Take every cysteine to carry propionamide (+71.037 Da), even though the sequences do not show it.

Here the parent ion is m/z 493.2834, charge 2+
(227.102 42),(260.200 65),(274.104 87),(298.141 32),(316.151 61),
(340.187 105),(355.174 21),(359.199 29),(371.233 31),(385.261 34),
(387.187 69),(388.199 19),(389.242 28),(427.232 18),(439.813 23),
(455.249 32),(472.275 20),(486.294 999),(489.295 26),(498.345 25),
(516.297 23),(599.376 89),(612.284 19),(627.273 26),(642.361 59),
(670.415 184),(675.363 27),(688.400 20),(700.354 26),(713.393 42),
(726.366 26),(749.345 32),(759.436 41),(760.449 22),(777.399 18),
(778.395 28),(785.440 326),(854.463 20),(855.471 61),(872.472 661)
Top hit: ISDAIPELK
ID confidence: 0.99
Alternative assignments: none in contention
PTMs: none | Elemental formula: C44H76N10O15 | Monoisotopic mass: 984.5492 Da | Explained intensity: 80% | Bond coverage: 7 of 8 | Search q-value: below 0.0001 | Species: Homo sapiens | Observed mass: 984.552 Da | Termini: one end was not made by the enzyme
Peak identities: 227.102: internal-PE | 260.200: y2 | 274.104: internal-SDA | 298.141: b3-H2O | 316.151: b3 | 340.187: internal-IPE | 371.233: y3-H2O | 387.187: b4 | 389.242: y3 | 486.294: y4 | 599.376: y5 | 670.415: y6 | 726.366: b7 | 785.440: y7 | 854.463: y8-H2O | 872.472: y8

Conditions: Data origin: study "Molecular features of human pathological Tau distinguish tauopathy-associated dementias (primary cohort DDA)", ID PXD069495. The sample material stems from Homo sapiens. Experimental condition: material: cerebral cortex; clinical group: chronic traumatic encephalopathy; extract: sarkosyl-insoluble fraction. Enzyme: trypsin. Tandem mass spectra were obtained on timsTOF Pro.